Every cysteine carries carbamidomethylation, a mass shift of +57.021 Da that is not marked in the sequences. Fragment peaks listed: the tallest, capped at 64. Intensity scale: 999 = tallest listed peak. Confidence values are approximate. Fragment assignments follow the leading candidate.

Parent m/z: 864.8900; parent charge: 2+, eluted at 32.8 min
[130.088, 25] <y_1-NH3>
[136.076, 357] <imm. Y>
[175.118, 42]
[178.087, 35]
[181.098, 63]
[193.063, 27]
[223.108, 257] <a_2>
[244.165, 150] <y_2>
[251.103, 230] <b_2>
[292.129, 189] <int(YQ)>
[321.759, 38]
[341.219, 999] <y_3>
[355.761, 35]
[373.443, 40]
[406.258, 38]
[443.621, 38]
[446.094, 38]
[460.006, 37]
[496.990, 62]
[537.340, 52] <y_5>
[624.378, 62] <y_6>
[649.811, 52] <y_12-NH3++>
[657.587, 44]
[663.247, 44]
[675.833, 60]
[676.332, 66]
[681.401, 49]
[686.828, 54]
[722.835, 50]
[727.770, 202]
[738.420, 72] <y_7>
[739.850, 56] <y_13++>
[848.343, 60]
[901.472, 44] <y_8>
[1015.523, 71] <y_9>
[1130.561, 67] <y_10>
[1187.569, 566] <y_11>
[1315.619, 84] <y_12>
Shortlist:
  SYYQGDNYNSPVPPK (good)
Modifications: none
Precursor mass error: -7.9 ppm
Intensity explained: 75%
Organism: Homo sapiens
Measured neutral mass: 1727.765 Da

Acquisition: The sample material stems from Homo sapiens. The method of fragmentation was HCD.